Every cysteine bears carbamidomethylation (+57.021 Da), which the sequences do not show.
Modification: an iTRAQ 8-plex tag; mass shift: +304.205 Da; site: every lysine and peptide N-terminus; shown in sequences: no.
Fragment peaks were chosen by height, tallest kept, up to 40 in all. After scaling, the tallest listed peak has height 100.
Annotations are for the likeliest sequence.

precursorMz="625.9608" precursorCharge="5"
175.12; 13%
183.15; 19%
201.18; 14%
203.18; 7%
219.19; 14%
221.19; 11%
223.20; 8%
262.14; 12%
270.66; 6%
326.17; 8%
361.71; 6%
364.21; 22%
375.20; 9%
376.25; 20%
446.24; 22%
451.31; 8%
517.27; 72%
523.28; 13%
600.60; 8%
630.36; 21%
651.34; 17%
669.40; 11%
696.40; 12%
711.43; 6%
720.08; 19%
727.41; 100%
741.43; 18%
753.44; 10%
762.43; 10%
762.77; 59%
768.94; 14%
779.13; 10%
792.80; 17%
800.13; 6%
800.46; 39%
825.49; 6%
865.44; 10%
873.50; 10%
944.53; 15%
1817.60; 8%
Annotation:
| m/z | ion |
|---|---|
| 175.12 | y1 +R |
| 375.20 | y3 +AE |
| 446.24 | y4 +A |
| 517.27 | y5 +A |
| 630.36 | y6 +I |
| 727.41 | y7 +P |
| 364.21 | y7^2 |
| 792.80 | y16^3 |
| 376.25 | b1 +A |
| 523.28 | b2 +M[Oxidation] |
| 651.34 | b3 +Q |
| 865.44 | b5 +VD |
| 696.40 | b10^3 |
| 720.08 | b11^3 +A |
| 762.77 | b12^3 +Q |
| 800.46 | b13^3 +L |
Matches:
  AM[Oxidation]QVDIKDKEAQLPIAAAER 0.99
Modifications: oxidation on M2 | Elemental formula: C115[13C]21H233N36[15N]3O41S | Theoretical neutral mass: 3124.7682 Da | Precursor mass error: -0.2 ppm | Backbone bonds with an ion: 14 of 19 | Measured neutral mass: 3124.768 Da | Order not fixed by the main ion series: I6-E10, A18-E19

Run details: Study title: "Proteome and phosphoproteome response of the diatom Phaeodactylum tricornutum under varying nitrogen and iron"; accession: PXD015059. Sample source (organism): Phaeodactylum tricornutum. The sample: material: cells; fraction: fraction 3. Tandem mass spectra were obtained on LTQ Orbitrap Velos.